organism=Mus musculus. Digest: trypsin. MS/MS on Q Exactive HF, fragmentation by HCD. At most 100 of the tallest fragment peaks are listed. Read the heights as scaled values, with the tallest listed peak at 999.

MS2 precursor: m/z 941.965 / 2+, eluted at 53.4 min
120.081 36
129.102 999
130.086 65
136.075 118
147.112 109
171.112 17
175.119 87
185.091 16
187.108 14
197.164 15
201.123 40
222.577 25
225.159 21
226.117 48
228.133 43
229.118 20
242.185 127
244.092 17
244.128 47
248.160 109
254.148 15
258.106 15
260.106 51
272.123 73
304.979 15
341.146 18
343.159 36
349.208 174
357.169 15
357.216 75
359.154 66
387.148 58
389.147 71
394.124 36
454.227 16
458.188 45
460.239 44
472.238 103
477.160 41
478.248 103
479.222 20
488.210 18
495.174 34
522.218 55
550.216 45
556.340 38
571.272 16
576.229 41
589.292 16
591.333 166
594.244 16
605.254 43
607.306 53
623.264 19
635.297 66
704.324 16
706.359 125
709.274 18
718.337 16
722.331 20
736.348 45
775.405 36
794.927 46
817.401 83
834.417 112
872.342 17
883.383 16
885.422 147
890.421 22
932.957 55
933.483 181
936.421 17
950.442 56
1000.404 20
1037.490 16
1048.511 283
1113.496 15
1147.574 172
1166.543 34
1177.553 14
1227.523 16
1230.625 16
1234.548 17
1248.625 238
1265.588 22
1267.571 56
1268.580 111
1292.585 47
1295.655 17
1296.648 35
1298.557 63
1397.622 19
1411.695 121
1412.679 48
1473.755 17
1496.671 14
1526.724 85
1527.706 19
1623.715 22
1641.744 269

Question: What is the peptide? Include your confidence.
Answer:
1. IKDDYTVDVQDLETTK [99%]

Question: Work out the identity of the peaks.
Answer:
147.112 y1+
248.160 y2+
349.208 y3+
478.248 y4+
591.333 y5+
706.359 y6+
834.417 y7+
933.483 y8+
1048.511 y9+
1147.574 y10+
1248.625 y11+
1411.695 y12+
1526.724 y13+
1641.744 y14+
885.422 y15++
242.185 b2+
357.216 b3+
472.238 b4+
635.297 b5+
736.348 b6+
950.442 b8+
589.292 b10++
1292.585 b11+
129.102 y1-H2O+
130.086 y1-NH3+
460.239 y4-H2O+
1230.625 y11-H2O+
1623.715 y14-H2O+
225.159 b2-NH3+
454.227 b4-H2O+
718.337 b6-H2O+
817.401 b7-H2O+
607.306 a5+
932.957 precursor-H2O++
201.123 int. TV
228.133 int. VQ
229.118 int. DL
244.092 int. QD
244.128 int. KD
343.159 int. DVQ
359.154 int. KDD
394.124 int. DDY
458.188 int. DVQD
522.218 int. KDDY
136.075 immonium Y

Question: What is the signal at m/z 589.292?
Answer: m/z 589.292 is b10++: the first 10 residues (IKDDYTVDVQ), charge 2+.

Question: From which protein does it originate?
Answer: SUN domain-containing ossification factor (Suco, Q8C341), residues 86 to 101.